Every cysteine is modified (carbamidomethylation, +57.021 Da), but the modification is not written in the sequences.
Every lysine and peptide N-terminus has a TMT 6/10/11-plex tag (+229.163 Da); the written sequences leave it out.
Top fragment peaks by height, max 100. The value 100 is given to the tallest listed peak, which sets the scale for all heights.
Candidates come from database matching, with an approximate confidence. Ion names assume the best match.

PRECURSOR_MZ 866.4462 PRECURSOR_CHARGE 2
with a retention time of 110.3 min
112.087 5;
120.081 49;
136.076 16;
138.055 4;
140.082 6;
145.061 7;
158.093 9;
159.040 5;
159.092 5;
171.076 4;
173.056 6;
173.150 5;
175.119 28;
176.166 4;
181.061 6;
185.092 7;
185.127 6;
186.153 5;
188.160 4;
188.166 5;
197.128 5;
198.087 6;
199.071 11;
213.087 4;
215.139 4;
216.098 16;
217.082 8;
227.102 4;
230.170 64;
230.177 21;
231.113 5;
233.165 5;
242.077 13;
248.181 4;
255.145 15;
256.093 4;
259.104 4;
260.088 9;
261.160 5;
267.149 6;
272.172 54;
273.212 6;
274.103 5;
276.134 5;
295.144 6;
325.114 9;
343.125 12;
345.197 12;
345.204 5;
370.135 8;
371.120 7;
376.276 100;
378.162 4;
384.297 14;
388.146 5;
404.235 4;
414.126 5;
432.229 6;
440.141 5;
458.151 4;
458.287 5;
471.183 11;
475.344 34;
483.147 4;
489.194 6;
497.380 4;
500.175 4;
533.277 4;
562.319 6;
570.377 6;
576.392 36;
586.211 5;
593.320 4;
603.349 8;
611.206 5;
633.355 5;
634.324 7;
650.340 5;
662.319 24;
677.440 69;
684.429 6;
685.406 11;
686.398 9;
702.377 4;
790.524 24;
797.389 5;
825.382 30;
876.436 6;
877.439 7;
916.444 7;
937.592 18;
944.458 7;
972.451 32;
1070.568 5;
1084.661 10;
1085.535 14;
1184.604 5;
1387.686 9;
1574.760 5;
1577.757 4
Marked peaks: 112.087 [imm(R-NH3)], 120.081 [imm(F)], 136.076 [imm(Y)], 158.093 [y1-NH3], 175.119 [y1], 230.170 [tag ion], 255.145 [y2-NH3], 272.172 [y2], 345.197 [b1], 404.235 [a2], 432.229 [b2], 533.277 [b3], 634.324 [a4], 662.319 [b4], 797.389 [a5], 825.382 [b5], 944.458 [a6], 972.451 [b6], 1070.568 [y8], 1085.535 [b7], 1184.604 [b8], 1387.686 [y11]
Ranked matches:
1. DSTEYFIVFEPR [99%]
Monoisotopic mass: 1730.8718 Da; Mass error: +3.5 ppm; Matched intensity: 35%; Bond coverage: 10 of 11; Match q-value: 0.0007; Source protein: Structural maintenance of chromosomes flexible hinge domain-containing protein 1 (SMCHD1, A6NHR9); Residues: 1585-1596

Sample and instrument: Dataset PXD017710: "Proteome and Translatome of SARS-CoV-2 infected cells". Sample origin: Homo sapiens. Experimental condition: run type: fraction series; material: cells; fraction: 3. The protease used was trypsin. Acquisition: HCD on Q Exactive HF.